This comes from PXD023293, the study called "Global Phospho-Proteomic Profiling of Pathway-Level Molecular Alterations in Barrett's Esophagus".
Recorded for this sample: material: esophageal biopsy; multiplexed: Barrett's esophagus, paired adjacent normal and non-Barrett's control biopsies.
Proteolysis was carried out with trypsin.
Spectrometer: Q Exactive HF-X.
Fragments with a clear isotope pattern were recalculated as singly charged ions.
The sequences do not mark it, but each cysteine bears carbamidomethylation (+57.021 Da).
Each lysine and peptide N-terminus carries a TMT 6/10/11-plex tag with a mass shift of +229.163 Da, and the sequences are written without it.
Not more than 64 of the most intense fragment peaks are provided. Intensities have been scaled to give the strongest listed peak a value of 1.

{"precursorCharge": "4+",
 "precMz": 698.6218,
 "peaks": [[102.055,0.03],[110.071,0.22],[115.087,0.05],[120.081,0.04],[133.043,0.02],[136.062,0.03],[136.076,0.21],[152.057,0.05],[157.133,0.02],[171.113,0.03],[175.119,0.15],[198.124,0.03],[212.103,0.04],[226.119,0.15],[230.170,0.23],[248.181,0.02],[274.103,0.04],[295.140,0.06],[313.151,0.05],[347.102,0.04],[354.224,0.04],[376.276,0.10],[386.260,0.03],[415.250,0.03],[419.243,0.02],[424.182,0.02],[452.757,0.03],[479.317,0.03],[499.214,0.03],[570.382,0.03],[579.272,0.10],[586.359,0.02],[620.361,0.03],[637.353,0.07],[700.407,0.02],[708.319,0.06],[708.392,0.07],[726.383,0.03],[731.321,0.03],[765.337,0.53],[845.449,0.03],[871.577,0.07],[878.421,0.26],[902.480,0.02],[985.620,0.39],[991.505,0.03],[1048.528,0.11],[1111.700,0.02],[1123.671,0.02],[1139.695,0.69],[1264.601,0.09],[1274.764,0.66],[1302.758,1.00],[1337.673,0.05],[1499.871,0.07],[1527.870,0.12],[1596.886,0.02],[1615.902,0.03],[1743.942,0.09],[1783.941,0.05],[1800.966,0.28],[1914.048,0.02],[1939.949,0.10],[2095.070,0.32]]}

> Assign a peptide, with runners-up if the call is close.
GQVKNPGYPQSEGLLGECMIR
P(correct): 99%
Lower-ranked matches: nothing close

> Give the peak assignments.
175.119	y1
419.243	y3
579.272	y4
708.319	y5
765.337	y6
878.421	y7
991.505	y8
1048.528	y9
1264.601	y11
415.250	b2
871.577	b4
985.620	b5
1139.695	b7
1302.758	b8
700.407	b9++
1527.870	b10
1743.942	b12
1800.966	b13
1914.048	b14
1596.886	b11-H2O
1783.941	b13-NH3
1111.700	a7
1274.764	a8
1499.871	a10
171.113	GL internal
198.124	PQ-CO internal
212.103	NP internal
226.119	PQ internal
274.103	SEG internal
295.140	PQS-H2O internal
313.151	PQS internal
347.102	GEC internal
499.214	PQSEG internal
102.055	imm. E
133.043	imm. C(cam)
136.076	imm. Y
230.170	tag ion

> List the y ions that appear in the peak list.
y1, y3, y4, y5, y6, y7, y8, y9 and y11.

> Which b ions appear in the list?
b2, b4, b5, b7, b8, b9, b10, b12, b13 and b14.

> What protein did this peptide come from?
Endophilin-A2 (SH3GL1, Q99961), residues 79 to 99.